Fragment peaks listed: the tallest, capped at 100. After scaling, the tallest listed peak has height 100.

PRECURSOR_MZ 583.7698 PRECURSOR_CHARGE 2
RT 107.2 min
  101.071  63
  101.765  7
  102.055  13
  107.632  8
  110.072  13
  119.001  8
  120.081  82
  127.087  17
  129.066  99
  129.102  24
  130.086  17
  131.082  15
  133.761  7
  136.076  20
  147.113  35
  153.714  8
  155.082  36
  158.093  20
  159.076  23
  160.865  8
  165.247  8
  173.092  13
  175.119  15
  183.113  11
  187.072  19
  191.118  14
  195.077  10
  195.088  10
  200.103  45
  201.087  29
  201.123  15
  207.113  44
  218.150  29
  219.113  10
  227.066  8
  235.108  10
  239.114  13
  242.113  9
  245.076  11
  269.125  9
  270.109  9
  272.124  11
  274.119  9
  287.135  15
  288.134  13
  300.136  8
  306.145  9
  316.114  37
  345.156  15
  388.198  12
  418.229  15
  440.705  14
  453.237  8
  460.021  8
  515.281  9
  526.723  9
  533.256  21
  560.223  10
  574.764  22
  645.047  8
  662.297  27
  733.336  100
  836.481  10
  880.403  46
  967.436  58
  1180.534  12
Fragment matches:
m/z 101.071: a2+
m/z 102.055: imm. E
m/z 120.081: imm. F
m/z 129.066: b2+
m/z 129.102: y1-H2O+
m/z 130.086: y1-NH3+
m/z 131.082: internal-AS-CO
m/z 147.113: y1+
m/z 159.076: internal-AS
m/z 173.092: internal-AE-CO
m/z 187.072: internal-DA
m/z 191.118: internal-FA-CO
m/z 200.103: b3+
m/z 201.087: internal-AE
m/z 201.123: y2-NH3+
m/z 207.113: internal-SF-CO
m/z 218.150: y2+
m/z 219.113: internal-FA
m/z 227.066: internal-ED-H2O
m/z 235.108: internal-SF
m/z 245.076: internal-ED
m/z 269.125: b4-H2O+
m/z 272.124: internal-AEA
m/z 287.135: b4+
m/z 288.134: internal-ASF-H2O
m/z 306.145: internal-ASF
m/z 316.114: internal-AED
m/z 418.229: y4+
m/z 440.705: y8++
m/z 533.256: y5+
m/z 574.764: p-H2O++
m/z 662.297: y6+
m/z 733.336: y7+
m/z 880.403: y8+
m/z 967.436: y9+
Best candidate: GAASFAEDAEAK
Est. probability: 0.99
Monoisotopic mass: 1165.5251 Da
Backbone bonds with an ion: 9 of 11
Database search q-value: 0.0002

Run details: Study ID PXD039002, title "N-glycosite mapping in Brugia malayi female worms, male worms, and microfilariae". The sample analysed here came from Brugia malayi. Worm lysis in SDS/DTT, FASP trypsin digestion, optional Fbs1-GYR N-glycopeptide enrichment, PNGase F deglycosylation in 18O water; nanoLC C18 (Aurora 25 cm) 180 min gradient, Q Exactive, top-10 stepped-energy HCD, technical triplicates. Sample details: material: whole worms; time: adult male; treatment: PNGase F deglycosylation in 18O water; extract: total tryptic peptides (no enrichment). Proteolysis was carried out with trypsin. The experiment used Q Exactive as its mass spectrometer.